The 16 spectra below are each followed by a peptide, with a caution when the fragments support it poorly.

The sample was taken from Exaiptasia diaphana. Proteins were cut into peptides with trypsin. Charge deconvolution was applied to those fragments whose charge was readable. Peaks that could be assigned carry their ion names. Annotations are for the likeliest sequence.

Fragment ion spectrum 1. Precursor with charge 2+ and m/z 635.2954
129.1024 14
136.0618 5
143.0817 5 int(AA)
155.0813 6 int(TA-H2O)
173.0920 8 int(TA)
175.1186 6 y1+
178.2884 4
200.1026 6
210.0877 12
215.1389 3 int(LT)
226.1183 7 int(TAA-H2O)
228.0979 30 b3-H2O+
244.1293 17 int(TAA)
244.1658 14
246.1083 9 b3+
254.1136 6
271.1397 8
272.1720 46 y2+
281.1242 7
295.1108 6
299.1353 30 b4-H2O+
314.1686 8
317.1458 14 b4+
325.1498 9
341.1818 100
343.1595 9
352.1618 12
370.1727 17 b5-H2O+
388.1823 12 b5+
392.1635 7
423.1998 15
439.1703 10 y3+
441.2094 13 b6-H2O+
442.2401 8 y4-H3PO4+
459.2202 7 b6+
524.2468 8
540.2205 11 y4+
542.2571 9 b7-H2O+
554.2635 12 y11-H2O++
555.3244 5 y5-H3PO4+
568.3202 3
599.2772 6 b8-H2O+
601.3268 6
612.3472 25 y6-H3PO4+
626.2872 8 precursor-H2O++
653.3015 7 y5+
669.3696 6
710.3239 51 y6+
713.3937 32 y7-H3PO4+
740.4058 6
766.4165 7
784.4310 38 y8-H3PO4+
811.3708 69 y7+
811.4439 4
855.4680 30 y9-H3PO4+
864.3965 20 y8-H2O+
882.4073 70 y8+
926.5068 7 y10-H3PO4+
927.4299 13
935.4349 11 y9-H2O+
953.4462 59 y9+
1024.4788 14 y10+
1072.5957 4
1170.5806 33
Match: GSTAAATGLTS(ph)PR (confidence 0.99)

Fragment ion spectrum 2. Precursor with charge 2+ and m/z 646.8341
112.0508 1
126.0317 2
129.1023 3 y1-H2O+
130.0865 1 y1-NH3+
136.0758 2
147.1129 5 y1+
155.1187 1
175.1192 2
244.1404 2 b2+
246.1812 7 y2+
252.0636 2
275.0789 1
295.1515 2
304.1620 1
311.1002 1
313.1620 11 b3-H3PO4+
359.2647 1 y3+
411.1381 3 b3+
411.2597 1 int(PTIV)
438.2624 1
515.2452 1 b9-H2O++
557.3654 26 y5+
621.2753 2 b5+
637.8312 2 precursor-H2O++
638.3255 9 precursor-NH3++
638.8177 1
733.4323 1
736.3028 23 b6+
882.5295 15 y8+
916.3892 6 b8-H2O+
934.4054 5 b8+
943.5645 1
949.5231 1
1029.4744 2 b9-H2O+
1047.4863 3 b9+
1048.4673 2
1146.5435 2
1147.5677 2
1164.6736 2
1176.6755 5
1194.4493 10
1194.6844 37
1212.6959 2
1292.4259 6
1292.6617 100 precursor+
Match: RSS(ph)PIDPTIVK (confidence 0.98)

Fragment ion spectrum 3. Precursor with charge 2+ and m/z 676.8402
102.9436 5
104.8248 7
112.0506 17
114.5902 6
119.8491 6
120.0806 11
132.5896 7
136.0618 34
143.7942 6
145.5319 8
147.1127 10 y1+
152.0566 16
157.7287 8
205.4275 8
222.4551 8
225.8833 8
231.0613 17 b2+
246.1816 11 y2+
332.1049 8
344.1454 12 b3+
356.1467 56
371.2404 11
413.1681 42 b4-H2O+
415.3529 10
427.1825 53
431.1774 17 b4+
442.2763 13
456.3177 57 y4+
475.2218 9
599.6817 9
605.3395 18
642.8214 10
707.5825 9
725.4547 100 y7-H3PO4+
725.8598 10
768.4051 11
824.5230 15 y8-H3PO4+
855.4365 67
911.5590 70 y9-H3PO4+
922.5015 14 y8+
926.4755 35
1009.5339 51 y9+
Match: DDISVSS(ph)LPIVK (confidence 0.60); else DDISVS(ph)SLPIVK (confidence 0.40)
The peaks do not settle the modification site.

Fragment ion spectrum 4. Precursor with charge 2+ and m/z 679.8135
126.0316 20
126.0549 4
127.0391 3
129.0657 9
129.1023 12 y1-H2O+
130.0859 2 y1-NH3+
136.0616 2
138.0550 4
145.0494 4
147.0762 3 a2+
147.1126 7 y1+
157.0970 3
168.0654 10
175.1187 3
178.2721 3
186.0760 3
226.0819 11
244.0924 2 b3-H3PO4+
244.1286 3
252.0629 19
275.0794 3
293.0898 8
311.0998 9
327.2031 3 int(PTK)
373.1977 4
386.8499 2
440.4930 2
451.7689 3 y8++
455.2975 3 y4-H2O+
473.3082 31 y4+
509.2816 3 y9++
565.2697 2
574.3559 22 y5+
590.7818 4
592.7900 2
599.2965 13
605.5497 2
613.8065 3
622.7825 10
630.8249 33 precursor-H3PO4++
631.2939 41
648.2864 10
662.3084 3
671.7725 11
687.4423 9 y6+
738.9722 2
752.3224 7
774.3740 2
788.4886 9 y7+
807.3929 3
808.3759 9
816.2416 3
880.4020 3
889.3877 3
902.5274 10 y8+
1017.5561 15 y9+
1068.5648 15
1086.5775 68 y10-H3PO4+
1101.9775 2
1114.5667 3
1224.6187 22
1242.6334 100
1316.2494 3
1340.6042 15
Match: SSS(ph)DNTLTPTKK (confidence 0.65); else S(ph)SSDNTLTPTKK (confidence 0.25); else SS(ph)SDNTLTPTKK (confidence 0.05)
The peaks do not settle the modification site.

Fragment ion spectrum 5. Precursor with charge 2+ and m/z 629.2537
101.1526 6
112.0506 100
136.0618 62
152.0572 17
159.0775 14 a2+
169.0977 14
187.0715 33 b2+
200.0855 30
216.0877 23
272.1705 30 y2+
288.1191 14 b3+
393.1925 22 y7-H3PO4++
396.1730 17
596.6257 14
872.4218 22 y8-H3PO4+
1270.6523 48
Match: GETSS(ph)DSELPR (confidence 0.55); else GETSSDS(ph)ELPR (confidence 0.20); else GETS(ph)SDSELPR (confidence 0.15)
The peaks do not settle the modification site.

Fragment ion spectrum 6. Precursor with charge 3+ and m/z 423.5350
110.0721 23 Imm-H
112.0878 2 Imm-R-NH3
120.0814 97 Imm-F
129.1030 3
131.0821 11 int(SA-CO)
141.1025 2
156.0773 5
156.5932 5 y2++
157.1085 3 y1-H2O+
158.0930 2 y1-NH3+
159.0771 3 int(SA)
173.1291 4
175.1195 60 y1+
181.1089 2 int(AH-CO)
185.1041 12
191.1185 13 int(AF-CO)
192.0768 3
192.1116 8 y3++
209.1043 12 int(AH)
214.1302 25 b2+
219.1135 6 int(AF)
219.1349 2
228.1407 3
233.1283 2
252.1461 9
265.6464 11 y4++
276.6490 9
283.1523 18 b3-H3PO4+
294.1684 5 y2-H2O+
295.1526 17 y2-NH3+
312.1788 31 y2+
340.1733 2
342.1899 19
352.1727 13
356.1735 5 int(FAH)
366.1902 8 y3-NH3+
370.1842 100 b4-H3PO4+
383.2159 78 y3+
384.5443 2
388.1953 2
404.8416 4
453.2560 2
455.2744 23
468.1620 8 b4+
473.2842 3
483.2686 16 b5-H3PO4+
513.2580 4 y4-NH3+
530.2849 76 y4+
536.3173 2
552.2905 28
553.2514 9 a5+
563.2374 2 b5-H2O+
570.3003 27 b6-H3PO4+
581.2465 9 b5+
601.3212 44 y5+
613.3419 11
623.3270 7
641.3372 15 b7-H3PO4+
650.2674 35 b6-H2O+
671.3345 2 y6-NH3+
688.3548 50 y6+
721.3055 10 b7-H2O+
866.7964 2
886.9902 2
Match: RGS(ph)SLSAFAHR (confidence 0.85); else RGSS(ph)LSAFAHR (confidence 0.10)
The peaks do not settle the modification site.

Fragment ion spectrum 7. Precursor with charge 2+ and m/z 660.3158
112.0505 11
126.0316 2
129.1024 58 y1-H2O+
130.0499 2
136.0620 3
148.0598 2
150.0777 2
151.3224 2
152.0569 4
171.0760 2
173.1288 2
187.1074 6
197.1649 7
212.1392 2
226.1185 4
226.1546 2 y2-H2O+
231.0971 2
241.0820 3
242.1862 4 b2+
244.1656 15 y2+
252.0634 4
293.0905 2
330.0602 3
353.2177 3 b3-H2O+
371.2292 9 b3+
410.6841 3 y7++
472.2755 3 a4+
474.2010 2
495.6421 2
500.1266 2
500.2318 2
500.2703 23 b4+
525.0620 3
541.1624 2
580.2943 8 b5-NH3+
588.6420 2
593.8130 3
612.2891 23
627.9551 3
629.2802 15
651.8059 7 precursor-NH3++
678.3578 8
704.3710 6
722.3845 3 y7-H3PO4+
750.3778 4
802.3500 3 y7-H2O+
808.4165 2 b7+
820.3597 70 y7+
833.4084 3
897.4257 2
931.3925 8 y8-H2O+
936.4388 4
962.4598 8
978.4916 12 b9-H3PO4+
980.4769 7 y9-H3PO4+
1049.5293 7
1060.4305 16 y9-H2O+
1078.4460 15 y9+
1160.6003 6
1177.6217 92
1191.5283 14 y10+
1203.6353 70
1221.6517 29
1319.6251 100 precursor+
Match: KIEEPPNTS(ph)PK (confidence 0.85); else KIEEPPNT(ph)SPK (confidence 0.15)
The peaks do not settle the modification site.

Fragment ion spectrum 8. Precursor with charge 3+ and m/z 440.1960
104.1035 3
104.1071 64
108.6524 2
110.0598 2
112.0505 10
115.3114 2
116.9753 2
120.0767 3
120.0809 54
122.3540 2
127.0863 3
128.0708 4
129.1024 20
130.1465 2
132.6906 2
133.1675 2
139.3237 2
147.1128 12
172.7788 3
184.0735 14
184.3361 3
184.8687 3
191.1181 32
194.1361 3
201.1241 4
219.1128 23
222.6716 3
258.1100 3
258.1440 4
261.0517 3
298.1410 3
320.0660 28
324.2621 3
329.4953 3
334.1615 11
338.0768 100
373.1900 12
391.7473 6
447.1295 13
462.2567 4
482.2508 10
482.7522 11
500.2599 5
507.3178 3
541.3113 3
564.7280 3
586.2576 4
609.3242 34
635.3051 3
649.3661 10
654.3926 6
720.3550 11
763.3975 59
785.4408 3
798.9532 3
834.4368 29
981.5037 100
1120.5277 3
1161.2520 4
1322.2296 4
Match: no reliable match

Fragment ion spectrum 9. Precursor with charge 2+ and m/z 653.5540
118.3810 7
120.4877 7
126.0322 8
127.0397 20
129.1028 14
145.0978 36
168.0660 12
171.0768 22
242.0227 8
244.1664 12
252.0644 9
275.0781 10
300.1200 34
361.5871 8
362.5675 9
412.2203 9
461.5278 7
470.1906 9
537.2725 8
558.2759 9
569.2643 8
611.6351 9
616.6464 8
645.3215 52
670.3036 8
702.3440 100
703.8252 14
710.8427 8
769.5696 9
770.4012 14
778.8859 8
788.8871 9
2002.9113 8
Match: unknown

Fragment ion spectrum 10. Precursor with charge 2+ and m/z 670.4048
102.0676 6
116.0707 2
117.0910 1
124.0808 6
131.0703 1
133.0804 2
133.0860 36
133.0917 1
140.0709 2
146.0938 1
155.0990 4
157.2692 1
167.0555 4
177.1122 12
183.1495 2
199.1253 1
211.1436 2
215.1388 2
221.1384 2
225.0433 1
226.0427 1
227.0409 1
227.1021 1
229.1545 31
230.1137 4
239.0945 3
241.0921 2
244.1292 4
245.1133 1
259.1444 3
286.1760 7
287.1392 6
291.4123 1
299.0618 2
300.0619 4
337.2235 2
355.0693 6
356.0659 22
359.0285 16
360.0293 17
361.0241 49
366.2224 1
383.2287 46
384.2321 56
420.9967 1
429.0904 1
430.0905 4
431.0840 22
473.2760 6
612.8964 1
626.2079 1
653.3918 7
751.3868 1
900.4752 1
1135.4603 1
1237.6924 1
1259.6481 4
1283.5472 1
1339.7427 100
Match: no confident match

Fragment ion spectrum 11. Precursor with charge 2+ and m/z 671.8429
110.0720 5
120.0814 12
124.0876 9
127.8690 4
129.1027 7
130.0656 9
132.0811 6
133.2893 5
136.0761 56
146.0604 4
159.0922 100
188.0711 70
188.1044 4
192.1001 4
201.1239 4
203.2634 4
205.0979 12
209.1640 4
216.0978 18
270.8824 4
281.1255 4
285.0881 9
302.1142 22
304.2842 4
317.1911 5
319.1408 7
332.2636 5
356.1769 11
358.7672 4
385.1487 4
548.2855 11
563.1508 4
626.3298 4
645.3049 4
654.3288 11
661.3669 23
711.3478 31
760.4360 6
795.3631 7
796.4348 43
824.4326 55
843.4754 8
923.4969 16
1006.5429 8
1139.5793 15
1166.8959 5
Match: unknown

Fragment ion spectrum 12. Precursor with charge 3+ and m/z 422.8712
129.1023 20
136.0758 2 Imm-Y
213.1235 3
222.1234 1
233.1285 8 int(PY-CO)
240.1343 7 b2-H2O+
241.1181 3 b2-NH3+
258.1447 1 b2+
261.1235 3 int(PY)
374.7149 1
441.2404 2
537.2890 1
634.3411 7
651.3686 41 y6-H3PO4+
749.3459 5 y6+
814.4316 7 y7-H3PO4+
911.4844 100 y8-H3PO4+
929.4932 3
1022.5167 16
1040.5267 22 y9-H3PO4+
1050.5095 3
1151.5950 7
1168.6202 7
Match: KEPYPPRGS(ph)R (confidence 0.90)

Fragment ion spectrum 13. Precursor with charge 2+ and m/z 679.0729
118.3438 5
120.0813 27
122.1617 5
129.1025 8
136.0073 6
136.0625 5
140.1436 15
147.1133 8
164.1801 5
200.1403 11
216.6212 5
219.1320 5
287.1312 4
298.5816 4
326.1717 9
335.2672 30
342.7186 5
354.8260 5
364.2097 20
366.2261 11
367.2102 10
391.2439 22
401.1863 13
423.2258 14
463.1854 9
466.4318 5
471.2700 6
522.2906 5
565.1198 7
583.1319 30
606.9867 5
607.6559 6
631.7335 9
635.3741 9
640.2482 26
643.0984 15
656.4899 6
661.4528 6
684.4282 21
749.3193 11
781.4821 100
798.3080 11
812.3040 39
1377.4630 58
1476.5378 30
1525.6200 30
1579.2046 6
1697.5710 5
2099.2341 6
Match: not identified

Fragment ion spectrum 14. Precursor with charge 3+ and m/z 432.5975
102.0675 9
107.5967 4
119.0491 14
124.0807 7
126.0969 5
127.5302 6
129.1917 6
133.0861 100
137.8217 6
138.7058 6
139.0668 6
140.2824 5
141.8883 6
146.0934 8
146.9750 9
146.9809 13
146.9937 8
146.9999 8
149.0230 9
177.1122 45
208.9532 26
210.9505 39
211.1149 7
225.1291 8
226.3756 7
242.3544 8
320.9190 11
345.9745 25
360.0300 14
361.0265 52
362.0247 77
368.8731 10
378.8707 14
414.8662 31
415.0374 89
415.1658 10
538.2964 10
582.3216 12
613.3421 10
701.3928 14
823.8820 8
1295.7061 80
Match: none found

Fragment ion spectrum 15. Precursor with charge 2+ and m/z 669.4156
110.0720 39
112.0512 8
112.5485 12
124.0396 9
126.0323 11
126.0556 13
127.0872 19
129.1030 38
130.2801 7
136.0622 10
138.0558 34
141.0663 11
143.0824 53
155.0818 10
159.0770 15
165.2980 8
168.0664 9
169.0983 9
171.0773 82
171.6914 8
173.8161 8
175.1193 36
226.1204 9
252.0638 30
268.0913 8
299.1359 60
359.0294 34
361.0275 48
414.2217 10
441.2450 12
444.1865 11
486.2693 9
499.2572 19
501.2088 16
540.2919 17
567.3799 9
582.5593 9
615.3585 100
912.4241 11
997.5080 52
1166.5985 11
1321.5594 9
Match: no peptide assigned

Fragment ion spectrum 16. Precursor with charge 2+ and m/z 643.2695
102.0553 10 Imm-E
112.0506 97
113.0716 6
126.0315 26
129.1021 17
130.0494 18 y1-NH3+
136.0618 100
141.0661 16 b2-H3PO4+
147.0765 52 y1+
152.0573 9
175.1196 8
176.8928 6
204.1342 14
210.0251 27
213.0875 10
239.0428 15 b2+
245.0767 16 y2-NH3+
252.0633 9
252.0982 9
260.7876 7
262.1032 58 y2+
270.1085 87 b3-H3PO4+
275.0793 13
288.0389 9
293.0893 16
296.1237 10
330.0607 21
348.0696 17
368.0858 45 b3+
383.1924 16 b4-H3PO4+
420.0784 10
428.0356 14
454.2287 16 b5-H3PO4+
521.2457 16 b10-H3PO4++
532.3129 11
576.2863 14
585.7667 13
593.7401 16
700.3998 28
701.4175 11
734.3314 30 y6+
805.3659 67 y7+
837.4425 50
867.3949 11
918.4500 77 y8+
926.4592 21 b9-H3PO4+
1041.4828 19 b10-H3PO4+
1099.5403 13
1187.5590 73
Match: S(ph)AELAKNTEDQ (confidence 0.98)